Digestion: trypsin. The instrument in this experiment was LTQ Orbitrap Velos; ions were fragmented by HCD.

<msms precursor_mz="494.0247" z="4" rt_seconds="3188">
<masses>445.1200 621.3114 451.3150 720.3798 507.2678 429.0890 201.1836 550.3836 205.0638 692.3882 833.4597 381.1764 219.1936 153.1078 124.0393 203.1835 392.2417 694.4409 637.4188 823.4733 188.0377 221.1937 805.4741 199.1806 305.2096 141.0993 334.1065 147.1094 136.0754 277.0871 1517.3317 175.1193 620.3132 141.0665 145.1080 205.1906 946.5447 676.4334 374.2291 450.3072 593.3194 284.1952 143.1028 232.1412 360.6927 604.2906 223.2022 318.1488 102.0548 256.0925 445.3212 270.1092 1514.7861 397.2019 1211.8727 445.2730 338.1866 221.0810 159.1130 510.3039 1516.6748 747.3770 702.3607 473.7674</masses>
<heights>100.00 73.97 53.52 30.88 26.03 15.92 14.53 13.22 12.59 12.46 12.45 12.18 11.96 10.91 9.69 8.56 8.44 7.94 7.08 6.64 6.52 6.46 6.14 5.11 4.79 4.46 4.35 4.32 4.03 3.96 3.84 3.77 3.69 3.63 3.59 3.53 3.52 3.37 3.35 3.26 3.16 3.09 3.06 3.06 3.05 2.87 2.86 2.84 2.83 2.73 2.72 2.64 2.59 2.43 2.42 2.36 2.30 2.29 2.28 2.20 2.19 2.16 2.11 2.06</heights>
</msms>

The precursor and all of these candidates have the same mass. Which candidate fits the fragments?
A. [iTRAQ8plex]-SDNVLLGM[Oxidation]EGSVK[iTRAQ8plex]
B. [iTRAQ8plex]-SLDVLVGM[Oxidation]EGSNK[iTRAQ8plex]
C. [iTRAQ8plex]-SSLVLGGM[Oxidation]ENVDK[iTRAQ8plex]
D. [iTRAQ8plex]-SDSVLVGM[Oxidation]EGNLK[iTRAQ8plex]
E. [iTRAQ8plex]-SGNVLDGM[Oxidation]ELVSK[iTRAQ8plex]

Option: A; peptide: [iTRAQ8plex]-SDNVLLGM[Oxidation]EGSVK[iTRAQ8plex]. The b and y ion matches total 11 for A, 2 for B, 2 for C, 3 for D and 3 for E.

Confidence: near certain
Matched peaks: 451.3150 (y1) | 550.3836 (y2) | 637.4188 (y3) | 694.4409 (y4) | 823.4733 (y5) | 392.2417 (b1) | 507.2678 (b2) | 621.3114 (b3) | 720.3798 (b4) | 833.4597 (b5) | 946.5447 (b6) | 676.4334 (y4-18) | 805.4741 (y5-18) | 604.2906 (b3-17) | 702.3607 (b4-18) | 593.3194 (a3) | 692.3882 (a4) | 205.0638 (int(GM[Oxidation])) | 277.0871 (int(M[Oxidation]E)) | 284.1952 (int(LLG)) | 318.1488 (int(LGM[Oxidation])) | 334.1065 (int(GM[Oxidation]E)) | 102.0548 (E immonium) | 305.2096 (whole tag)